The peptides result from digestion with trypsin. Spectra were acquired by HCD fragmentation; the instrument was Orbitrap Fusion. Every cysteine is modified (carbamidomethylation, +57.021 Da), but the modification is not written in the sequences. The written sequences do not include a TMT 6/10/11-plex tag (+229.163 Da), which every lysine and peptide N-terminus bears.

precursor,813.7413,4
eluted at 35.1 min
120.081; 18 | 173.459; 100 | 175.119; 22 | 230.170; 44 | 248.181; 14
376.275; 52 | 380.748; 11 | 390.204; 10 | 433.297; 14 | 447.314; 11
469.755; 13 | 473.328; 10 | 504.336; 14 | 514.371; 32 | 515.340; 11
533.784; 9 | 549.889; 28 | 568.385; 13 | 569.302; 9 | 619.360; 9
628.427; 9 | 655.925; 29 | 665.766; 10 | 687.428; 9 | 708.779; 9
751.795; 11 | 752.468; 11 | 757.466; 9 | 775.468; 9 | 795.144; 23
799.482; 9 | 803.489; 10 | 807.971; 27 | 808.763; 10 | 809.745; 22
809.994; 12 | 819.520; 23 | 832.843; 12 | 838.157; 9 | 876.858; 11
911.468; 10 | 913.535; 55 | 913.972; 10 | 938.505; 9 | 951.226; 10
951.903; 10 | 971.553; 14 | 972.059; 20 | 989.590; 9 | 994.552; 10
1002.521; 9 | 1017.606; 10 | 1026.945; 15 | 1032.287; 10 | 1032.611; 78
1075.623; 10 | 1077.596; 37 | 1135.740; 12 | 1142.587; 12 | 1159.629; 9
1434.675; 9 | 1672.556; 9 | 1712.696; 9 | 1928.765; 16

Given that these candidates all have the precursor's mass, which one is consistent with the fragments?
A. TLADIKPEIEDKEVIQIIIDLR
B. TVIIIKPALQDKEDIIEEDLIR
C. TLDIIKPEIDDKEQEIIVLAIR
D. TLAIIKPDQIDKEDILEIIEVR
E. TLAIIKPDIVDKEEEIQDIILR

E, i.e. TLAIIKPDIVDKEEEIQDIILR.

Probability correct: 99%
Labelled peaks:
175.119  y1
230.170  tag ion
514.371  y4
515.340  b3
549.889  b6++
628.427  b4
655.925  b8++
665.766  b12+++
708.779  b13+++
751.795  b14+++
757.466  y6
807.971  y11++
819.520  b11++
913.535  b18+++
951.226  b19+++
971.553  y14++
972.059  y14++ iso1
1077.596  y16++